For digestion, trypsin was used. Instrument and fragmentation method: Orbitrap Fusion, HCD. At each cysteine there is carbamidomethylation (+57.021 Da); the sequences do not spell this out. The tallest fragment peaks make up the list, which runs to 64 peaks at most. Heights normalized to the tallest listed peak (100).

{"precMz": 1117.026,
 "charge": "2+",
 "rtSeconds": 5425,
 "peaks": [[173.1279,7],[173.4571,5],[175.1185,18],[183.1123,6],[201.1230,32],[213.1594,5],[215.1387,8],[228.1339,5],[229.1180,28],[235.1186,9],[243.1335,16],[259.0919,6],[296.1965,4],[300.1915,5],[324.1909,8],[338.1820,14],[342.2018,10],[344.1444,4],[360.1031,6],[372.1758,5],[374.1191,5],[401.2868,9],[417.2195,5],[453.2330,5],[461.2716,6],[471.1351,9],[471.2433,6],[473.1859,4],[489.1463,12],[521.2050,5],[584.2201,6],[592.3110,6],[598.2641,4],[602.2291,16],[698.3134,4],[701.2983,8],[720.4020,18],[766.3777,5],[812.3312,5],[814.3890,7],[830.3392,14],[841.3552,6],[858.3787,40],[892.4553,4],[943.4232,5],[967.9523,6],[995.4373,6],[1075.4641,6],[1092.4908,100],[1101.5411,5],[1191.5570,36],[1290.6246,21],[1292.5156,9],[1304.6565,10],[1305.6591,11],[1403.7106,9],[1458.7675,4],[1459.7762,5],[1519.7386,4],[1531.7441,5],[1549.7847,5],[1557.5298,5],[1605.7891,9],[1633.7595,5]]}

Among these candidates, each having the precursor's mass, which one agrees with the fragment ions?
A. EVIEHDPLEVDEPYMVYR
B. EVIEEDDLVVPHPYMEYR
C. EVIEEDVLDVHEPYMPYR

Answer: B
The number of matched b and y ions is 5 for A, 15 for B and 9 for C.

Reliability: firm, 99%
Annotated peaks:
| m/z | ion |
|---|---|
| 175.1185 | y1+ |
| 201.1230 | a2+ |
| 213.1594 | internal VI |
| 215.1387 | internal IE-CO |
| 229.1180 | b2+ |
| 235.1186 | internal PH |
| 243.1335 | internal IE |
| 259.0919 | internal EE |
| 296.1965 | internal VVP |
| 324.1909 | b3-H2O+ |
| 338.1820 | y2+ |
| 342.2018 | b3+ |
| 344.1444 | internal DDL |
| 360.1031 | internal EDD |
| 372.1758 | internal IEE |
| 374.1191 | internal EED |
| 453.2330 | b4-H2O+ |
| 471.2433 | b4+ |
| 473.1859 | internal EDDL |
| 489.1463 | internal EEDD |
| 521.2050 | internal PYME |
| 598.2641 | y4+ |
| 812.3312 | b7-H2O+ |
| 830.3392 | b7+ |
| 841.3552 | y6-NH3+ |
| 858.3787 | y6+ |
| 943.4232 | b8+ |
| 995.4373 | y7+ |
| 1075.4641 | y8-NH3+ |
| 1092.4908 | y8+ |
| 1191.5570 | y9+ |
| 1290.6246 | y10+ |
| 1403.7106 | y11+ |
| 1633.7595 | y13+ |